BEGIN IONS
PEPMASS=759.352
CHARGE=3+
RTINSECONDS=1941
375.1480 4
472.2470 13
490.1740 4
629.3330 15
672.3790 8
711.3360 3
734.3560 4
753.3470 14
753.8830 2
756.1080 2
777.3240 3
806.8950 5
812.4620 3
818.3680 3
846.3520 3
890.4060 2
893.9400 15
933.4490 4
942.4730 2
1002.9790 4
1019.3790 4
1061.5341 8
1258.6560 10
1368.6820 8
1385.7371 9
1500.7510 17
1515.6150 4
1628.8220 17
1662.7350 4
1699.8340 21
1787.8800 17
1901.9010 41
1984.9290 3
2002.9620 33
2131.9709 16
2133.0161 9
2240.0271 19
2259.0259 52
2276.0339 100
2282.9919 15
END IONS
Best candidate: GSETDSAQDQPVKM(+15.99)NSLPAER 99%
PTMs: oxidation on M14
Matched intensity: 69%
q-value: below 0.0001
Source protein: Glycylpeptide N-tetradecanoyltransferase 1 (NMT1, P30419)
Protein positions: 68-88
Taxon: Homo sapiens
Residues whose order the peaks leave open: G1-S2, P11-V12, M14-N15, P18-R21
Annotation: 375.1480 (b4) | 472.2470 (y4) | 490.1740 (b5) | 629.3330 (y11^2) | 672.3790 (y6) | 711.3360 (y19^3) | 753.3470 (prec-H2O^3) | 846.3520 (b16^2) | 893.9400 (y16^2) | 933.4490 (y8) | 1019.3790 (b10) | 1061.5341 (y9) | 1368.6820 (y12-NH3) | 1385.7371 (y12) | 1500.7510 (y13) | 1628.8220 (y14) | 1699.8340 (y15) | 1901.9010 (y17) | 1984.9290 (y18-H2O) | 2002.9620 (y18) | 2131.9709 (y19) | 2276.0339 (prec)

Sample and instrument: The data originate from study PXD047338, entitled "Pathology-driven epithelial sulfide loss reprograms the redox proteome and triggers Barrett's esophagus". The sample was obtained from Homo sapiens. Sample conditions: material: esophageal biopsy. The digesting enzyme was trypsin. Instrument of acquisition: timsTOF Pro 2.